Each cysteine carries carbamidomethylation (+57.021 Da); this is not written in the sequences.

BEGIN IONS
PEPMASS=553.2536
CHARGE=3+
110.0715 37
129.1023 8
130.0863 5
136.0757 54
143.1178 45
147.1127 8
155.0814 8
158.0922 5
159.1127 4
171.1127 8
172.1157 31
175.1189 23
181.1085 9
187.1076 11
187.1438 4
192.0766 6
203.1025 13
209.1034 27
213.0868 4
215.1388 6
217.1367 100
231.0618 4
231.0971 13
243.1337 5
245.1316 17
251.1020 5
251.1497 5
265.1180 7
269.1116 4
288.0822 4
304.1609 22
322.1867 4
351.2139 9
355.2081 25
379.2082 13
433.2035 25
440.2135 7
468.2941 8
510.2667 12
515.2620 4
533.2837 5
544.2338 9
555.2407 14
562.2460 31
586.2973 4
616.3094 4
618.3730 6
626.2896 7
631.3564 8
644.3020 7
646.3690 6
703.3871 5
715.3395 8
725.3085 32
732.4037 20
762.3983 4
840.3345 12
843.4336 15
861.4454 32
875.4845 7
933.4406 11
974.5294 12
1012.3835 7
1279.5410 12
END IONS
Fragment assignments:
y1+ +R 175.1189
y2+ +E 304.1609
y3+ +E 433.2035
y4+ +E 562.2460
y5+ +Y 725.3085
y6+ +D 840.3345
y8+ +GN[+0.9840] 1012.3835
y11+ +PGL 1279.5410
b2+ +GI 171.1127
b4+ +AH 379.2082
b6+ +PG 533.2837
b7+ +L 646.3690
b8+ +G 703.3871
b10+ +N[+0.9840]D 933.4406
y1-NH3+ 158.0922
y4-H2O+ 544.2338
a2+ 143.1178
a4+ 351.2139
a7+ 618.3730
internal PG 155.0814
internal AH-CO 181.1085
internal AH 209.1034
internal N[+0.9840]D 231.0618
internal GN[+0.9840]D 288.0822
internal IAH 322.1867
internal PGLGN[+0.9840] 440.2135
internal PGLGN[+0.9840]D 555.2407
Imm-H 110.0715
Imm-Y 136.0757
Proposed peptides: {"GIAHPGLGN[+0.9840]DYEEER": "99%"}
Modifications: deamidation on N9; Bond coverage: 11 of 14; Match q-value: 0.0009; Precursor neutral mass: 1656.739 Da; Order taken from the database: G1-I2, A3-H4, P5-G6

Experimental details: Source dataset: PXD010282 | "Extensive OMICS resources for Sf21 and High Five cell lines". The study's record names Spodoptera frugiperda and Trichoplusia ni. Sample conditions: strain: Sf21; material: cells; extract: tryptic peptides, high pH reversed-phase prefractionated; method: MaxQuant Andromeda peak list, HCD FTMS. Peptides were generated by digestion with trypsin. The software merged each recognised isotope cluster into one peak at charge 1.